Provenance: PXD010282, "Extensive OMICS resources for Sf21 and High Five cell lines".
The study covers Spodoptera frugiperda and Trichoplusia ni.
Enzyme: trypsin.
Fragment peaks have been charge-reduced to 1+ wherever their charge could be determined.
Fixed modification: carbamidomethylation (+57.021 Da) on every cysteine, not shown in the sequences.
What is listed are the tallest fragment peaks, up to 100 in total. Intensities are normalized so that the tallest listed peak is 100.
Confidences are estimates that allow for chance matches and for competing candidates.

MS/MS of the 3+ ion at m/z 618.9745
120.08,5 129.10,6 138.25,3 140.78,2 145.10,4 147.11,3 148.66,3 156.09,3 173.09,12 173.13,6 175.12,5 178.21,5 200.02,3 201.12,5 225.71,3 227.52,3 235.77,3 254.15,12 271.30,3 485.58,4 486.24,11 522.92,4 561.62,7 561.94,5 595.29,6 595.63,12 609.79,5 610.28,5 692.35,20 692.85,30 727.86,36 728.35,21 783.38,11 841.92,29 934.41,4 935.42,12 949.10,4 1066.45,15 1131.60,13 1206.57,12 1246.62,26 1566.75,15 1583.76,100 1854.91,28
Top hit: ATVEAHDTVELWDGRR (90%)
Error: -0.2 ppm | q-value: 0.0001 | Protein: Cation-transporting ATPase (LOC113498179, A0A7E5W062) | Protein's organism: Trichoplusia ni
Labelled peaks:
* 145.10 = a2
* 173.09 = b2
* 173.13 = internal TV-28
* 175.12 = y1
* 201.12 = internal TV
* 254.15 = b3-18
* 486.24 = y4-17
* 561.62 = y14^3
* 692.35 = y11^2
* 727.86 = y12^2
* 783.38 = y13-18^2
* 841.92 = y14^2
* 1131.60 = y9
* 1246.62 = y10
* 1583.76 = y13
* 1854.91 = precursor